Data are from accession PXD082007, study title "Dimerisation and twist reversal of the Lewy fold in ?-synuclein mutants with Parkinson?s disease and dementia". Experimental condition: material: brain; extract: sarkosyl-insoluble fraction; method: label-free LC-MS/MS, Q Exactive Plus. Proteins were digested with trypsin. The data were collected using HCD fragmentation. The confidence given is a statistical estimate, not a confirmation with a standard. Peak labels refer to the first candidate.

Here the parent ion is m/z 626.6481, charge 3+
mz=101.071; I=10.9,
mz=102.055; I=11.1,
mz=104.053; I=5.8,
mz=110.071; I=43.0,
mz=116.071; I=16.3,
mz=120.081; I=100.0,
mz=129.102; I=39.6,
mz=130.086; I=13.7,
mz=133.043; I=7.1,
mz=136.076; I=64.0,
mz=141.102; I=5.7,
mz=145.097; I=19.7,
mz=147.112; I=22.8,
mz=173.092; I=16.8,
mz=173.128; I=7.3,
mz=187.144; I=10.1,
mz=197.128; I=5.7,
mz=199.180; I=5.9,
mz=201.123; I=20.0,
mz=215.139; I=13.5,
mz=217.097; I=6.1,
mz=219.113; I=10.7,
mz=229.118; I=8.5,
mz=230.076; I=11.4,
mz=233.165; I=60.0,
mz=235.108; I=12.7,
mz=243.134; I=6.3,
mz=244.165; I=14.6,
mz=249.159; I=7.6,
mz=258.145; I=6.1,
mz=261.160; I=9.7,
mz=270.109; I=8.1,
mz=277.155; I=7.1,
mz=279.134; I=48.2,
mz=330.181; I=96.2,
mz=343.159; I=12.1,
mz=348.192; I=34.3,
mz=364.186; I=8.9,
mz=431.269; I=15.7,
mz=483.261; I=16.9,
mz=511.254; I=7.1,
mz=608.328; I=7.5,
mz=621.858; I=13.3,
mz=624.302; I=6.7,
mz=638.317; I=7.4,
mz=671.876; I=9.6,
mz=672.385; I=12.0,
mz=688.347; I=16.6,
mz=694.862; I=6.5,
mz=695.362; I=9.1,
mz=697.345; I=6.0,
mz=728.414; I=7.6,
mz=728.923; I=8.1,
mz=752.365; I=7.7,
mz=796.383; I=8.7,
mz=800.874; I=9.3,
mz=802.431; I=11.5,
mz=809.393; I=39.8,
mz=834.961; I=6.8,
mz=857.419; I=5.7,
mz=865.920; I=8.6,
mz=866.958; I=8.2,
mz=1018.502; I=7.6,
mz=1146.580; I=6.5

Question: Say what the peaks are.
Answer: immonium Q = 101.071; immonium E = 102.055; immonium F = 120.081; y1-H2O = 129.102; y1-NH3 = 130.086; immonium C(cam) = 133.043; y1 = 147.112; a2 = 233.165; y2-NH3 = 258.145; b2 = 261.160; internal-IND = 343.159; y3 = 431.269; y9²⁺ = 638.317; y10²⁺ = 694.862; y10²⁺ isotope = 695.362; y11²⁺ = 752.365; y12-NH3²⁺ = 800.874; y12²⁺ = 809.393; b13-H2O²⁺ = 857.419; y13²⁺ = 865.920; y8 = 1146.580

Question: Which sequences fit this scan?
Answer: FINDLEQC[Carbamidomethyl]QWIRQK
Confidence in the match: near certain
Other possibilities: n/a